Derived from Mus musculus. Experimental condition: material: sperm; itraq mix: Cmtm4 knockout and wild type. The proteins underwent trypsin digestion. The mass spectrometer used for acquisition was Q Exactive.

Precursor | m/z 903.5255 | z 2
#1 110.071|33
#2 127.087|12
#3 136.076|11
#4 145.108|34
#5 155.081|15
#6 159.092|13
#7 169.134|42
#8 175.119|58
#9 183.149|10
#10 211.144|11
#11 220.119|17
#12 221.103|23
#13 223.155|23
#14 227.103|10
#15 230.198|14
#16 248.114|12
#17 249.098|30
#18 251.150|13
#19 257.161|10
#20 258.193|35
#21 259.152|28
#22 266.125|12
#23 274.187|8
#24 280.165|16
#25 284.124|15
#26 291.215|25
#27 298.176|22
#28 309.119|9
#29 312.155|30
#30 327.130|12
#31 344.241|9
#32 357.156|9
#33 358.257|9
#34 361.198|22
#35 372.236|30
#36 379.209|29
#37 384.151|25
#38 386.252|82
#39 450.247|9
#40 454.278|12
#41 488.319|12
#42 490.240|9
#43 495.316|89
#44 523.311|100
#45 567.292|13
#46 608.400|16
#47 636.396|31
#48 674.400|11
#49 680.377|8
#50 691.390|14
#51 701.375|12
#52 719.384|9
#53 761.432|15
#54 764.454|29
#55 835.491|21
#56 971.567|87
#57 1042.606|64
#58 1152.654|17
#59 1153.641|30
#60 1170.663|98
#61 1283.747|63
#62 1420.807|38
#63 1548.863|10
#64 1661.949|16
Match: [iTRAQ4plex]-LQHIQAPLSWTLVR, probability 99%
Elemental formula: C81[13C]3H136N23[15N]O20
Bond coverage: 11 of 13
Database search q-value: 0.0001
Order taken from the database: P7-L8, T11-L12
Ions assigned:
| m/z | ion |
|---|---|
| 523.31 | b3 |
| 1170.66 | y10 |
| 495.32 | a3 |
| 971.57 | y8 |
| 386.25 | b2 |
| 1042.61 | y9 |
| 1283.75 | y11 |
| 175.12 | y1 |
| 1420.81 | y12 |
| 258.19 | b1 |
| 145.11 | tag ion |
| 110.07 | Imm-H |
| 636.40 | b4 |
| 1153.64 | y10-NH3 |
| 379.21 | internal-QHI |
| 764.45 | b5 |
| 223.16 | internal-HI-CO |
| 298.18 | internal-PLS |
| 835.49 | b6 |
| 1152.65 | y10-H2O |
| 280.17 | internal-PLS-H2O |
| 608.40 | a4 |
| 761.43 | y6 |
| 230.20 | a1 |
| 251.15 | internal-HI |
| 159.09 | Imm-W |
| 488.32 | y4 |
| 266.13 | internal-QH |
| 211.14 | internal-PL |
| 674.40 | y5 |
| 183.15 | internal-PL-CO |
| 1548.86 | y13 |
| 257.16 | y2-NH3 |
| 358.26 | a2 |
| 450.25 | internal-HIQA |
| 274.19 | y2 |